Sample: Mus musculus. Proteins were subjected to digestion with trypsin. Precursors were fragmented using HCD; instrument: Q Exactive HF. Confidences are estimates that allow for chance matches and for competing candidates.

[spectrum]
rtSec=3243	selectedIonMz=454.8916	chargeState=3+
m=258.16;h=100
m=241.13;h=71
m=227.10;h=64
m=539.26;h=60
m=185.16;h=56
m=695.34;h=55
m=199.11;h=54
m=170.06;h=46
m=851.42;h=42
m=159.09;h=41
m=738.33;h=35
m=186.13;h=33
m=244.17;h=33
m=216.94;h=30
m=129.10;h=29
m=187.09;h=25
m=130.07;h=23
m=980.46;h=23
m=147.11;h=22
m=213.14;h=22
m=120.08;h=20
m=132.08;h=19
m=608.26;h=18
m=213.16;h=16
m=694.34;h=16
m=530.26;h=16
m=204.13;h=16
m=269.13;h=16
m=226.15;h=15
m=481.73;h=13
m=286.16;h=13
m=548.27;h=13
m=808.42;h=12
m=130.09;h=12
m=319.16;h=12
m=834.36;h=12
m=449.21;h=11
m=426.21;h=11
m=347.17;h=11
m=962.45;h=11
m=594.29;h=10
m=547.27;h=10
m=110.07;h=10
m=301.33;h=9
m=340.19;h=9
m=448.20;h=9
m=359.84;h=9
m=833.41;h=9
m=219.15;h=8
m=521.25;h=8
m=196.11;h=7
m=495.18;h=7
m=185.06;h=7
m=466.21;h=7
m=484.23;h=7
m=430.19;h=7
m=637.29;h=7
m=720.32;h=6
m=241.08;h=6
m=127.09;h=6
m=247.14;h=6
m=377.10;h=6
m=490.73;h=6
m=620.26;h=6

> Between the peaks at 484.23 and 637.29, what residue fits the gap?
With a residue mass of 153.05, histidine (H) with oxidation matches the gap of 153.06.

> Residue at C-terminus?
K (lysine).

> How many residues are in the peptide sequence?
The peptide is 11 residues long.

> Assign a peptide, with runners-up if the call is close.
WVPEITH(ox)HCPK
Assignment confidence: fairly confident, 85%
Competing matches: n/a

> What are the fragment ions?
H immonium 110.07
y1-H2O 129.10
y1-NH3 130.09
y1 147.11
W immonium 159.09
y2-H2O 226.15
y2 244.17
a2 258.16
b2 286.16
internal-PEI 340.19
y3 347.17
y9+++ 359.84
y7++ 426.21
y8-H2O++ 481.73
y4 484.23
y8++ 490.73
internal-TH(ox)HC 495.18
y9-H2O++ 530.26
y9++ 539.26
internal-PEITH(ox) 594.29
y5-NH3 620.26
y5 637.29
y6-H2O 720.32
y6 738.33
y7-H2O 833.41
y7 851.42
y8-H2O 962.45
y8 980.46